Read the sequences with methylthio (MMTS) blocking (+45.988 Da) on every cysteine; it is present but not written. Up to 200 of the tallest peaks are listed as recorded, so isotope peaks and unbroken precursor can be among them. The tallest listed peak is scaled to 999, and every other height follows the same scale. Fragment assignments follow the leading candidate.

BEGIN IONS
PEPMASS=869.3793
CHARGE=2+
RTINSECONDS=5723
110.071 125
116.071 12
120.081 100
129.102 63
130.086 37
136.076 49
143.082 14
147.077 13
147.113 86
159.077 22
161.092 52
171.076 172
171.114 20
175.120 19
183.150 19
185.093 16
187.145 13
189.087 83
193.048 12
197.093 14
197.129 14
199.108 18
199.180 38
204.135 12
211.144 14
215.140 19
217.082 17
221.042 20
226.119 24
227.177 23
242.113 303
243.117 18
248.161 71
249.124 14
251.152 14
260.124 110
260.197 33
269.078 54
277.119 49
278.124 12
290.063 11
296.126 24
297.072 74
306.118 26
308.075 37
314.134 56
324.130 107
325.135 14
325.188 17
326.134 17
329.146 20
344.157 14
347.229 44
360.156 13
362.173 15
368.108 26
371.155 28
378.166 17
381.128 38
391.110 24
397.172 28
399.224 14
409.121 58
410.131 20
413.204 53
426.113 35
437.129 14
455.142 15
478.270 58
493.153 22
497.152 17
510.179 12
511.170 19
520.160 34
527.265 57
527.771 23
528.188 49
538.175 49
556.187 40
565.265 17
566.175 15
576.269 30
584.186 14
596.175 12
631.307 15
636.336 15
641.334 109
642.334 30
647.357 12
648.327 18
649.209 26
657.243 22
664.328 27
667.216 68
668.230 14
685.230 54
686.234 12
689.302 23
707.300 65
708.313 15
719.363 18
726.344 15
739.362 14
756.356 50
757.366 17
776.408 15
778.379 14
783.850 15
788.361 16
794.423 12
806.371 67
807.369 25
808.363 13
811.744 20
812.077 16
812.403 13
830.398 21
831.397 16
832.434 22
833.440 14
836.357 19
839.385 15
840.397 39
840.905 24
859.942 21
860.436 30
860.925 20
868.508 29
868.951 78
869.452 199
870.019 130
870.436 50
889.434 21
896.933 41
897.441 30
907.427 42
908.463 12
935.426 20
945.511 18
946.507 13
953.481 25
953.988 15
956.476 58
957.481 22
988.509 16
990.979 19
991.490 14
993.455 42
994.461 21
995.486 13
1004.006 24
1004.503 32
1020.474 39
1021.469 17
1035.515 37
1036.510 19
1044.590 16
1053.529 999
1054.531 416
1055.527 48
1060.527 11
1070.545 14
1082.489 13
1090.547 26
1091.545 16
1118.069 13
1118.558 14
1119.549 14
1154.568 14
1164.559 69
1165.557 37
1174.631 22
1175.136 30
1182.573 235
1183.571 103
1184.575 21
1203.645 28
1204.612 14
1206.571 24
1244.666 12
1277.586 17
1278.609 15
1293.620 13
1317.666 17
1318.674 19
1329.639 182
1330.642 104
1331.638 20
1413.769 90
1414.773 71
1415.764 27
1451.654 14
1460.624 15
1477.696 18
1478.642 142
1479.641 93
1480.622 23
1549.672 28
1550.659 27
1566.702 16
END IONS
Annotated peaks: 147.113 = y1+, 248.161 = y2+, 347.229 = y3+, 478.270 = y4+, 641.334 = y5+, 756.356 = y6+, 956.476 = y8+, 1053.529 = y9+, 527.265 = y9++, 1182.573 = y10+, 1329.639 = y11+, 1478.642 = y12+, 1549.672 = y13+, 189.087 = b2+, 260.124 = b3+, 409.121 = b4+, 556.187 = b5+, 685.230 = b6+, 129.102 = y1-H2O+, 130.086 = y1-NH3+, 1035.515 = y9-H2O+, 1164.559 = y10-H2O+, 1460.624 = y12-H2O+, 171.076 = b2-H2O+, 242.113 = b3-H2O+, 391.110 = b4-H2O+, 538.175 = b5-H2O+, 667.216 = b6-H2O+, 161.092 = a2+, 381.128 = a4+, 159.077 = internal-SA, 185.093 = internal-PS, 193.048 = internal-AC-CO, 221.042 = internal-AC, 249.124 = internal-FE-CO, 269.078 = internal-CF-CO, 277.119 = internal-FE, 290.063 = internal-SAC-H2O, 296.126 = internal-EPS-H2O, 297.072 = internal-CF, 308.075 = internal-SAC, 314.134 = internal-EPS, 368.108 = internal-ACF, 413.204 = internal-PSLD, 426.113 = internal-CFE, 455.142 = internal-SACF, 497.152 = internal-ACFE, 576.269 = internal-PSLDY, 120.081 = F immonium, 136.076 = Y immonium, 243.117 = b3-H2O+ isotope, 278.124 = internal-FE isotope, 527.771 = y9++ isotope, 642.334 = y5+ isotope, 686.234 = b6+ isotope, 757.366 = y6+ isotope, 957.481 = y8+ isotope, 1036.510 = y9-H2O+ isotope, 1054.531 = y9+ isotope, 1055.527 = y9+ 2nd isotope, 1165.557 = y10-H2O+ isotope, 1183.571 = y10+ isotope, 1184.575 = y10+ 2nd isotope, 1330.642 = y11+ isotope, 1331.638 = y11+ 2nd isotope, 1479.641 = y12+ isotope
Top hit: TSACFEPSLDYMVTK - 0.99
Modified residues: only the fixed ones
Elemental formula: C75H116N16O25S3
Theoretical neutral mass: 1736.7460 Da
Error: -1.1 ppm
Explained intensity: 60%
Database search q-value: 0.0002
Source protein: Carbamoyl-phosphate synthase [ammonia], mitochondrial (Cps1, P07756)
Protein positions: 758-772
Observed mass: 1736.744 Da
Probable co-eluting peptide: EGHPILFLYYEDLK, charge 2, m/z 868.95; its peaks: 260.197 = y2+, 324.130 = b3+, 794.423 = b7+, 830.398 = y6+, 1090.547 = y8+, 1413.769 = y11+, 1477.696 = b12+

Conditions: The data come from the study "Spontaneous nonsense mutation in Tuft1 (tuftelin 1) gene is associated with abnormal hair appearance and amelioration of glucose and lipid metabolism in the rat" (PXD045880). Sample source (organism): Rattus norvegicus. The sample: strain: BXH6 recombinant inbred; material: liver; genotype: Tuft1 nonsense mutant. The protease used was trypsin. Fragmentation was carried out by HCD, with Orbitrap Exploris 480 as the instrument.